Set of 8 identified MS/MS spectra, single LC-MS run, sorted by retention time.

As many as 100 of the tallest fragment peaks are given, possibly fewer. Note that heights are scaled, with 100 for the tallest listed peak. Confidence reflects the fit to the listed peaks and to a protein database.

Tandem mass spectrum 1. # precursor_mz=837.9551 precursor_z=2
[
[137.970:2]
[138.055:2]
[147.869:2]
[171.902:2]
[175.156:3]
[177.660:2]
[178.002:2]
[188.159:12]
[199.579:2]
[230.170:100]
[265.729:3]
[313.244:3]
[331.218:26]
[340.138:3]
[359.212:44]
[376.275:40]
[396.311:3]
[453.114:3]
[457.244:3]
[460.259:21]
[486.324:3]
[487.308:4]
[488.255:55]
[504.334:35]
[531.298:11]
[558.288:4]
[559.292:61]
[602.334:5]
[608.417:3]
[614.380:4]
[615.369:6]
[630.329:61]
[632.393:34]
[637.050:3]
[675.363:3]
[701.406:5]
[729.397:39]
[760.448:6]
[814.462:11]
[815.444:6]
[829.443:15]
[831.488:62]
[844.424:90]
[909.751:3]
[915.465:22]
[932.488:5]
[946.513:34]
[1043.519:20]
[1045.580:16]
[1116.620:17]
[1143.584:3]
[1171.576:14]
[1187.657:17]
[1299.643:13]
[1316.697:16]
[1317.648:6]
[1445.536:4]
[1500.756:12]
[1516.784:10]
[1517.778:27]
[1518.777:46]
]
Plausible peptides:
  (tmt)-EEAAVDAQQQK(tmt), 99%
Cleavages seen: 10 of 10
Protein match: Plectin (PLEC, Q15149)
Protein positions: 1542-1552
Order not shown by the fragments: none
Labelled peaks:
  230.170 intact tag
  331.218 a1
  359.212 b1
  376.275 y1
  460.259 a2
  486.324 y2-H2O
  487.308 y2-NH3
  488.255 b2
  504.334 y2
  531.298 a3
  559.292 b3
  602.334 a4
  614.380 y3-H2O
  615.369 y3-NH3
  630.329 b4
  632.393 y3
  701.406 a5
  729.397 b5
  760.448 y4
  814.462 y5-NH3
  829.443 precursor-NH3++
  831.488 y5
  844.424 b6
  915.465 b7
  946.513 y6
  1043.519 b8
  1045.580 y7
  1116.620 y8
  1143.584 a9
  1171.576 b9
  1187.657 y9
  1299.643 b10
  1316.697 y10

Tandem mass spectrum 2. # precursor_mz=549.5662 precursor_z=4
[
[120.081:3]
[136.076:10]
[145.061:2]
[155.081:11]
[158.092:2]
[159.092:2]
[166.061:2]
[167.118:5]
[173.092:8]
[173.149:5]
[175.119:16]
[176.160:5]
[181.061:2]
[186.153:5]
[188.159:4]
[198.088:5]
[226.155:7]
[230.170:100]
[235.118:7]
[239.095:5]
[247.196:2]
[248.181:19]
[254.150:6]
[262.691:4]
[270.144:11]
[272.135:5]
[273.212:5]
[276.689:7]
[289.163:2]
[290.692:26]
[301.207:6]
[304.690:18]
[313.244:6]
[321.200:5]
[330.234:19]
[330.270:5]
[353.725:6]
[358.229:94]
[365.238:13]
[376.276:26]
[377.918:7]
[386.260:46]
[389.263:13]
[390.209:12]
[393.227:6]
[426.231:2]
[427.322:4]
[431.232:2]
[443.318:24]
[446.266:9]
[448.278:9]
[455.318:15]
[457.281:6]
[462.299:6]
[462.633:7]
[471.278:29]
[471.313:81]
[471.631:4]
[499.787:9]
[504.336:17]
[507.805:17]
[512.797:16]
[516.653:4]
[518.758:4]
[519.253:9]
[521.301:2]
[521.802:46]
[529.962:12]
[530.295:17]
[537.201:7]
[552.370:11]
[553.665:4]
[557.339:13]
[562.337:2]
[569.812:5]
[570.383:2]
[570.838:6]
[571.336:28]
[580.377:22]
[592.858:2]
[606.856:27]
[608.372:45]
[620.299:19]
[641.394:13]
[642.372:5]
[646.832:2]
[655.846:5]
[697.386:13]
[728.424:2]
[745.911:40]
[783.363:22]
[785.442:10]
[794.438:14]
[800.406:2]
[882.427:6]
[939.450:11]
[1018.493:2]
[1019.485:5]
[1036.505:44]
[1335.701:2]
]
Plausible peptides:
  (tmt)-QIHPPK(tmt)PGVYTETNR, 99%
Cleavages seen: 14 of 14
Protein match: Sciellin (SCEL, O95171)
Protein positions: 210-224
Order not shown by the fragments: none
Labelled peaks:
  136.076 Imm-Y
  155.081 internal-PG
  158.092 y1-NH3
  175.119 y1
  230.170 intact tag
  235.118 internal-HP
  254.150 internal-PGV
  272.135 y2-NH3
  289.163 y2
  304.690 b3++
  330.234 a1
  358.229 b1
  390.209 y3
  393.227 b5-NH3++
  427.322 internal-PK(tmt)-CO
  443.318 a2
  455.318 internal-PK(tmt)
  471.313 b2
  471.631 b9+++
  518.758 y9++
  519.253 y4
  529.962 y12+++
  530.295 y12+++ M+1
  552.370 internal-PPK(tmt)
  580.377 b6++
  608.372 b3
  620.299 y5
  697.386 y10++
  745.911 y11++
  783.363 y6
  794.438 y12++
  882.427 y7
  939.450 y8
  1018.493 y9-H2O
  1019.485 y9-NH3
  1036.505 y9

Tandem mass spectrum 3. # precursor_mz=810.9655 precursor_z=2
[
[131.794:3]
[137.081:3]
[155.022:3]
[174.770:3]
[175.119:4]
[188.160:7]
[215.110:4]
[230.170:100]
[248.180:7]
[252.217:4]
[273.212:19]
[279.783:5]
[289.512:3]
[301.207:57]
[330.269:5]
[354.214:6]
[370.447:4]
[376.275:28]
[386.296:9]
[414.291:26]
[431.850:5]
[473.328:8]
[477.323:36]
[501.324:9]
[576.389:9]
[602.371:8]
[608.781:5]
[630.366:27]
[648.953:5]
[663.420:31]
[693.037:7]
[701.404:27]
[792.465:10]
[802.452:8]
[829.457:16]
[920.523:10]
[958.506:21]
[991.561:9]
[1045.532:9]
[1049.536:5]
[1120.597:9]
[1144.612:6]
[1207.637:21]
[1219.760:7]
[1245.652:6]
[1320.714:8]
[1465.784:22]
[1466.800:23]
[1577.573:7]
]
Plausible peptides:
  (tmt)-AISEAQESVTK(tmt), 99%
Cleavages seen: 10 of 10
Protein match: Zinc finger CCCH domain-containing protein 14 (ZC3H14, Q6PJT7)
Protein positions: 358-368
Order not shown by the fragments: none
Labelled peaks:
  230.170 intact tag
  273.212 a1
  301.207 b1
  376.275 y1
  386.296 a2
  414.291 b2
  473.328 a3
  477.323 y2
  501.324 b3
  576.389 y3
  602.371 a4
  630.366 b4
  663.420 y4
  701.404 b5
  792.465 y5
  802.452 precursor-NH3++
  829.457 b6
  920.523 y6
  958.506 b7
  991.561 y7
  1045.532 b8
  1120.597 y8
  1144.612 b9
  1207.637 y9
  1245.652 b10
  1320.714 y10

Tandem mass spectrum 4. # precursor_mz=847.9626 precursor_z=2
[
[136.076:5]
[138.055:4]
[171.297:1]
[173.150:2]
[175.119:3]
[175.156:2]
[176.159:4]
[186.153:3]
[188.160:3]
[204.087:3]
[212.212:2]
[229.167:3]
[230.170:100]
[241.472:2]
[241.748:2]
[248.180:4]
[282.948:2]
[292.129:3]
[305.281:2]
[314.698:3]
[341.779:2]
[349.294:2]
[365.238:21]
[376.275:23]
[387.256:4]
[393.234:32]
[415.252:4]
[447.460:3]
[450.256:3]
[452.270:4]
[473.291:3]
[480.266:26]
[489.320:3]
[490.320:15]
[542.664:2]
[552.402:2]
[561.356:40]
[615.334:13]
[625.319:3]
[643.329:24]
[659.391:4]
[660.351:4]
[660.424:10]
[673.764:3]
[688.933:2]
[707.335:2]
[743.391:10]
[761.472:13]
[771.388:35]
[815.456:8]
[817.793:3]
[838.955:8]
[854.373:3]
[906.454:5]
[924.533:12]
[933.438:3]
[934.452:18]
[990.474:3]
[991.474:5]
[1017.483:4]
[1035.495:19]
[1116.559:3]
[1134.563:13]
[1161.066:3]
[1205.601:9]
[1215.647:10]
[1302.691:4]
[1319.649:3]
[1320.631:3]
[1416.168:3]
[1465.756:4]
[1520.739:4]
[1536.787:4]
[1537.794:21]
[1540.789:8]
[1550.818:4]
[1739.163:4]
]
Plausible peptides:
  (tmt)-YSYQYTVANK(tmt), 99%
Cleavages seen: 9 of 9
Protein match: Endoplasmic reticulum-Golgi intermediate compartment protein 1 (ERGIC1, Q969X5)
Protein positions: 205-214
Order not shown by the fragments: none
Labelled peaks:
  136.076 Imm-Y
  230.170 intact tag
  292.129 internal-YQ
  365.238 a1
  376.275 y1
  393.234 b1
  452.270 a2
  473.291 y2-NH3
  480.266 b2
  490.320 y2
  561.356 y3
  615.334 a3
  625.319 b3-H2O
  643.329 b3
  660.424 y4
  743.391 a4
  761.472 y5
  771.388 b4
  838.955 precursor-H2O++
  906.454 a5
  924.533 y6
  934.452 b5
  1017.483 b6-H2O
  1035.495 b6
  1116.559 b7-H2O
  1134.563 b7
  1205.601 b8
  1215.647 y8
  1302.691 y9
  1319.649 b9

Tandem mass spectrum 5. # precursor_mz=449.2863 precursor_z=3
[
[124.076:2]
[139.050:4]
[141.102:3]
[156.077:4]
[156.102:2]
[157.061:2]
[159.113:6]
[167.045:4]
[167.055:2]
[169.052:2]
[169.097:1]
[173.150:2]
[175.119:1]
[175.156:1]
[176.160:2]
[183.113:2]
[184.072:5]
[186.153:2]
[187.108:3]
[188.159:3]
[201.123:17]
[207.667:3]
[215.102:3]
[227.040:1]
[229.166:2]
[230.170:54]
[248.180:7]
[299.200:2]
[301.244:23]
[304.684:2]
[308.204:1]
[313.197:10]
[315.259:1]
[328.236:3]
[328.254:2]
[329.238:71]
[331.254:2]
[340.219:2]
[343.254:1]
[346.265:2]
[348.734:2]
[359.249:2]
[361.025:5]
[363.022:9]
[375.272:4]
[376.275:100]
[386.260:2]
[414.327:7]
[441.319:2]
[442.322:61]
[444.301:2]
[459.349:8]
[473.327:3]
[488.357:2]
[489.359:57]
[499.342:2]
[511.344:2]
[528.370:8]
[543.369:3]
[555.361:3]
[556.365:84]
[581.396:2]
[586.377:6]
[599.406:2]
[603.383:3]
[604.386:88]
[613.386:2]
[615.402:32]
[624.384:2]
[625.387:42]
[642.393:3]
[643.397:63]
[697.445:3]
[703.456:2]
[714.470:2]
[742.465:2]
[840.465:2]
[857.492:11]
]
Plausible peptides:
  (tmt)-VINSVDIK(tmt), 99%
Cleavages seen: 7 of 7
Protein match: WD repeat-containing protein 1 (WDR1, O75083)
Protein positions: 148-155
Order not shown by the fragments: none
Labelled peaks:
  159.113 internal-SV-CO
  169.097 internal-SV-H2O
  187.108 internal-SV
  215.102 internal-VD
  230.170 intact tag
  301.244 a1
  329.238 b1
  359.249 y1-NH3
  376.275 y1
  414.327 a2
  442.322 b2
  489.359 y2
  528.370 a3
  556.365 b3
  586.377 y3-H2O
  604.386 y3
  615.402 a4
  625.387 b4-H2O
  643.397 b4
  703.456 y4
  714.470 a5
  742.465 b5
  840.465 b6-NH3
  857.492 b6

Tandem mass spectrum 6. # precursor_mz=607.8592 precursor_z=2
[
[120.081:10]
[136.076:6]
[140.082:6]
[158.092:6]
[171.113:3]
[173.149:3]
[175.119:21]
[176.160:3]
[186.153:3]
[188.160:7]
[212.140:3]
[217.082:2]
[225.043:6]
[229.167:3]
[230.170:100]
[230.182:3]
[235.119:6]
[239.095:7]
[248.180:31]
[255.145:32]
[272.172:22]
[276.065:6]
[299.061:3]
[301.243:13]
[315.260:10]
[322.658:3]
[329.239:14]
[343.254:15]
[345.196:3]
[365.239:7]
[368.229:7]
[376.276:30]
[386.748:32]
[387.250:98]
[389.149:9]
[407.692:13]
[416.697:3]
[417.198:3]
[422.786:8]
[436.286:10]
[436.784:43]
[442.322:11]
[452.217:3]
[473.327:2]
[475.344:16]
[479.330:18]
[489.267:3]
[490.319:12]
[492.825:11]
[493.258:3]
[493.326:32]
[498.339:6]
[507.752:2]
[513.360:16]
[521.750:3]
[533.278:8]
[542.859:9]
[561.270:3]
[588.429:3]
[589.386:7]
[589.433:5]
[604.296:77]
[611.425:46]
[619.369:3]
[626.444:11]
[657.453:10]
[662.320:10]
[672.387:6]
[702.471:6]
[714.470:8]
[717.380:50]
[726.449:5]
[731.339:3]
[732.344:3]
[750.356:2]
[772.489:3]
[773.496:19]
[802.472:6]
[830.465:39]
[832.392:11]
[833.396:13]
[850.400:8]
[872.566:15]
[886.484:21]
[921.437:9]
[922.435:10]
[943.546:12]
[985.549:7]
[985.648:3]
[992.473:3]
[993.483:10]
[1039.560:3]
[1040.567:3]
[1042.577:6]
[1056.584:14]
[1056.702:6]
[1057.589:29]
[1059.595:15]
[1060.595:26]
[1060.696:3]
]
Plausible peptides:
  (tmt)-VC(cam)DIILPR, 99%
Cleavages seen: 7 of 7
Protein match: Pre-mRNA-splicing factor 38A (PRPF38A, Q8NAV1)
Protein positions: 157-164
Order not shown by the fragments: none
Labelled peaks:
  158.092 y1-NH3
  175.119 y1
  230.170 intact tag
  255.145 y2-NH3
  272.172 y2
  301.243 a1
  329.239 b1
  368.229 y3-NH3
  389.149 internal-C(cam)DI
  489.267 b2
  498.339 y4
  604.296 b3
  611.425 y5
  717.380 b4
  726.449 y6
  802.472 a5
  830.465 b5
  886.484 y7
  943.546 b6

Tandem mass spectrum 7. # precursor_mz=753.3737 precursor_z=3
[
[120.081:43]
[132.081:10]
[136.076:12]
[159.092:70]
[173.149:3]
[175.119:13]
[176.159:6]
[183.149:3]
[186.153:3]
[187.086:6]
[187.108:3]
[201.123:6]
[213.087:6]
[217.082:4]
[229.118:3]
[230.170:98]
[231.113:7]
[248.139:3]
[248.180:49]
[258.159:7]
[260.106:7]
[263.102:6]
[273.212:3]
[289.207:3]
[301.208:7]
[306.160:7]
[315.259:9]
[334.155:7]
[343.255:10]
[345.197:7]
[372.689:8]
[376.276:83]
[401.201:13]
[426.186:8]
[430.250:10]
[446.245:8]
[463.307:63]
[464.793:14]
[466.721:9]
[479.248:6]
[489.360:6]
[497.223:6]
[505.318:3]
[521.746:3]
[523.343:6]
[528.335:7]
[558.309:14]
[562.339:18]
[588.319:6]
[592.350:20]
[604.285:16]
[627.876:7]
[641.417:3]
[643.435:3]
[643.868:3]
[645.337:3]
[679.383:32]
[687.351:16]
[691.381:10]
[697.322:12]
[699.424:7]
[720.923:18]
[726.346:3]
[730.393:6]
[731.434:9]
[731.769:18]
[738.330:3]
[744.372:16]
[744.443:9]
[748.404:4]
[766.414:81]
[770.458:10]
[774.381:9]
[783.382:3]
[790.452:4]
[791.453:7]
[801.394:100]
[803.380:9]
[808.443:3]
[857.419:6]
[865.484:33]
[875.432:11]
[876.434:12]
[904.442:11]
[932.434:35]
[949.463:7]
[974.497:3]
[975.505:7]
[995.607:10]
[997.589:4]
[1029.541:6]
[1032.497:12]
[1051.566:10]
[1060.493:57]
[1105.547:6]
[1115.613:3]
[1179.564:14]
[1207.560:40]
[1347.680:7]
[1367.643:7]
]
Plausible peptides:
  (tmt)-AEQEGGMQFWVSSESK(tmt), 99%
Cleavages seen: 15 of 15
Protein match: CD109 antigen (CD109, Q6YHK3)
Protein positions: 1115-1130
Order not shown by the fragments: none
Labelled peaks:
  120.081 Imm-F
  159.092 Imm-W
  187.108 internal-VS
  217.082 internal-SE
  230.170 intact tag
  260.106 internal-MQ
  273.212 a1
  301.208 b1
  306.160 internal-FW-CO
  334.155 internal-FW
  376.276 y1
  430.250 b2
  463.307 y2
  558.309 b3
  592.350 y3
  679.383 y4
  687.351 b4
  744.372 b5
  748.404 y5-H2O
  766.414 y5
  783.382 b6-H2O
  801.394 b6
  865.484 y6
  904.442 a7
  932.434 b7
  1032.497 a8
  1051.566 y7
  1060.493 b8
  1179.564 a9
  1207.560 b9

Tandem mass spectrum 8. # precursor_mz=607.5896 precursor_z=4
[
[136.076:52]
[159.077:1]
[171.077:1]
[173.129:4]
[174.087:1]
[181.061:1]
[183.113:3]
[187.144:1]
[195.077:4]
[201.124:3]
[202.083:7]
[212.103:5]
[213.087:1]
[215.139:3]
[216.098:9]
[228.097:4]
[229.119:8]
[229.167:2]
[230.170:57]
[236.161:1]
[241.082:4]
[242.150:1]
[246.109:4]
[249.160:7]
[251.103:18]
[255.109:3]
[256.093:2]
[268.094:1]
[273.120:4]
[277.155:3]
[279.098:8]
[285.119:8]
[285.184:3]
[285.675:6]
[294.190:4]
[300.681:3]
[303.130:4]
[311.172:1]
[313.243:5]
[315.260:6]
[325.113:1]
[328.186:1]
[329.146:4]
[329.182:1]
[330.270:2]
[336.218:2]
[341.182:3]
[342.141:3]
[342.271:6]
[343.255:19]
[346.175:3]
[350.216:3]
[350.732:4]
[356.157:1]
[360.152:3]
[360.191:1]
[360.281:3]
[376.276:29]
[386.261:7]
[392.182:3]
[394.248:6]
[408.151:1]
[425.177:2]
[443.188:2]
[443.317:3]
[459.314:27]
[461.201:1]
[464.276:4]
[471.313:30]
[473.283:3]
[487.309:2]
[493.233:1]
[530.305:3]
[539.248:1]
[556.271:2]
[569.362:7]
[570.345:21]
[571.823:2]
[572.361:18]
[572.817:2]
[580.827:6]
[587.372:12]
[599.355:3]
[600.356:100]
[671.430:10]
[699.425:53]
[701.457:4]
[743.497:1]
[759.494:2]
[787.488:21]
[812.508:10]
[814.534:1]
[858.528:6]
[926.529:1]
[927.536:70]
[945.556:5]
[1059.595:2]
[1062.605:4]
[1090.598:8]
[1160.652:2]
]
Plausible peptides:
  (tmt)-LQEVLDYLTNSASLQM(ox)K(tmt), 90%
Cleavages seen: 8 of 16
Protein match: NEDD8-activating enzyme E1 catalytic subunit (UBA3, Q8TBC4)
Protein positions: 382-398
Order not shown by the fragments: L8-M16
Labelled peaks:
  136.076 Imm-Y
  159.077 internal-SA
  173.129 internal-SL-CO
  174.087 internal-NS-CO
  183.113 internal-SL-H2O
  187.144 internal-LT-CO
  201.124 internal-SL
  202.083 internal-NS
  215.139 internal-LT
  216.098 internal-TN
  228.097 internal-SAS-H2O
  229.119 internal-EV
  230.170 intact tag
  242.150 internal-LQ
  246.109 internal-SAS
  249.160 internal-YL-CO
  251.103 internal-DY-CO
  255.109 internal-NSA-H2O
  273.120 internal-NSA
  277.155 internal-YL
  279.098 internal-DY
  285.119 internal-TNS-H2O
  303.130 internal-TNS
  311.172 internal-LTN-H2O
  315.260 a1
  328.186 internal-VLD
  329.182 internal-LTN
  343.255 b1
  360.152 internal-NSAS
  376.276 y1
  392.182 internal-LDY
  443.317 a2
  459.314 y2-CH4SO
  471.313 b2
  493.233 internal-DYLT
  572.361 a3
  587.372 y3-CH4SO
  600.356 b3
  671.430 a4
  699.425 b4
  787.488 y5-CH4SO
  812.508 b5
  858.528 y6-CH4SO
  927.536 b6
  945.556 y7-CH4SO
  1059.595 y8-CH4SO
  1062.605 a7
  1090.598 b7
  1160.652 y9-CH4SO

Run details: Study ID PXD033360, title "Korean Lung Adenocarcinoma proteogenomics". The sample was obtained from Homo sapiens. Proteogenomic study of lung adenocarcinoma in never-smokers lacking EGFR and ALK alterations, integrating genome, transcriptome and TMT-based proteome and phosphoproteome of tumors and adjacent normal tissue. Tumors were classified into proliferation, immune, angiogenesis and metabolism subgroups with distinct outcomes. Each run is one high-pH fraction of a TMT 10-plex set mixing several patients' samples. Recorded for this sample: material: lung tissue; clinical group: never-smoker lung adenocarcinoma without EGFR or ALK alteration; extract: tryptic peptides, high-pH reversed-phase fraction, global proteome; fraction: 8. Digestion was done with trypsin. Mass spectrometer: Q Exactive. Fragmentation method: HCD.